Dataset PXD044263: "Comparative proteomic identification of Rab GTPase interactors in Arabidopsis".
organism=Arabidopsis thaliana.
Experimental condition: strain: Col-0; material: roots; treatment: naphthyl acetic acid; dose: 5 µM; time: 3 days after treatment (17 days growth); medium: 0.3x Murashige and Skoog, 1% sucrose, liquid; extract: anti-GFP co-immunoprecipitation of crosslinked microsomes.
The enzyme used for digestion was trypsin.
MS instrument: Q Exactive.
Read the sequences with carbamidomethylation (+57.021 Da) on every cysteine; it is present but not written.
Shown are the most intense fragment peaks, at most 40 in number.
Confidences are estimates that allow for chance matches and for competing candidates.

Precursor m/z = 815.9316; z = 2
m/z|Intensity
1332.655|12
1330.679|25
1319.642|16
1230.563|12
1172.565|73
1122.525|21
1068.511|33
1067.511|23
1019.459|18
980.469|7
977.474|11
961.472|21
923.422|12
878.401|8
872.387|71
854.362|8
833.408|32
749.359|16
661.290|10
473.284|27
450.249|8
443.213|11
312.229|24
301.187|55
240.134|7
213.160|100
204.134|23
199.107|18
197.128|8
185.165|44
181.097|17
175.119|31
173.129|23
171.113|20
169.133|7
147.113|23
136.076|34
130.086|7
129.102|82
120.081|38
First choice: LVVFPNPYREDPGK
Estimated probability: 99%
Modified residues: none | Chemical formula: C76H115N19O21 | Calculated monoisotopic mass: 1629.8515 Da | Error: -1.7 ppm | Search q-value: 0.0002 | Measured neutral mass: 1629.849 Da | Residues the ladder does not order: L1-V2, P5-N6, P7-D11
Ion assignments: 213.160 (b2), 129.102 (y1-H2O), 1172.565 (y10), 301.187 (y3), 185.165 (a2), 120.081 (imm(F)), 136.076 (imm(Y)), 1330.679 (b11), 312.229 (b3), 147.113 (y1), 204.134 (y2), 961.472 (y8), 1319.642 (y11), 661.290 (PYRED internal), 130.086 (y1-NH3)